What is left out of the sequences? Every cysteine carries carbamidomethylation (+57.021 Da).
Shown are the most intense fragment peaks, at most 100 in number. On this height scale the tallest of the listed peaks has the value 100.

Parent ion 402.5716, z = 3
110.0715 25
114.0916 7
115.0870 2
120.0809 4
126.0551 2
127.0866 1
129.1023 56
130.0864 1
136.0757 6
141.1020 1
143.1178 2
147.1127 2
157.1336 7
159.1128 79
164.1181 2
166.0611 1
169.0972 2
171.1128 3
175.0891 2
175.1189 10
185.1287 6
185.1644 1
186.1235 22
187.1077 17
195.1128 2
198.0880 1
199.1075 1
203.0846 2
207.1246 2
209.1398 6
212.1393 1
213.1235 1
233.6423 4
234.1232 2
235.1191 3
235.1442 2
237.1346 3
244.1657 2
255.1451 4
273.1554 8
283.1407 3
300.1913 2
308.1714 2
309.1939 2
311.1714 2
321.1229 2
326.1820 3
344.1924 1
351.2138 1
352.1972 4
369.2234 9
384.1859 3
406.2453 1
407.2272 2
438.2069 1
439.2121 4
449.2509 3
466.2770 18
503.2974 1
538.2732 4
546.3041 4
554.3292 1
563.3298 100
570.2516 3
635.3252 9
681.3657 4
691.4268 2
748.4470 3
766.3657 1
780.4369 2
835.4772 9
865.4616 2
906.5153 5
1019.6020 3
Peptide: SVLASGKPPPPR
Match confidence: near certain, 99%
Not ruled out: n/a
Chemical formula: C54H92N16O15; Monoisotopic mass: 1204.6928 Da; Precursor error: +0.1 ppm; Explained intensity: 62%; Backbone bonds with an ion: 9 of 11; From protein: Protein FAM136A (LOC118280027, A0A2H1W909); Protein's organism: Spodoptera frugiperda; Order taken from the database: S1-V2
Fragment ions:
y_5: 563.3298
a_2: 159.1128
int. GK: 186.1235
y_4: 466.2770
b_2: 187.1077
y_1: 175.1189
y_3: 369.2234
y_8: 835.4772
int. SGK: 273.1554
int. LA-CO: 157.1336
int. LA: 185.1287
y_9: 906.5153
y_2-NH3: 255.1451
y_3-NH3: 352.1972
y_4^2: 233.6423
y_5-NH3: 546.3041
y_7: 748.4470
y_10: 1019.6020
y_4-NH3: 449.2509
b_3: 300.1913
int. PP: 195.1128
y_6: 691.4268
b_2-H2O: 169.0972
int. ASGK: 344.1924
y_3-H2O: 351.2138

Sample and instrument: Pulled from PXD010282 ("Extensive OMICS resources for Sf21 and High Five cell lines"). The study covers Spodoptera frugiperda and Trichoplusia ni. Sample conditions: strain: Sf21; material: cells; extract: tryptic peptides, high pH reversed-phase prefractionated; method: MaxQuant Andromeda peak list, HCD FTMS. Digestion was done with trypsin. The peak lists were processed by MaxQuant, which moves fragments of known charge to their 1+ m/z.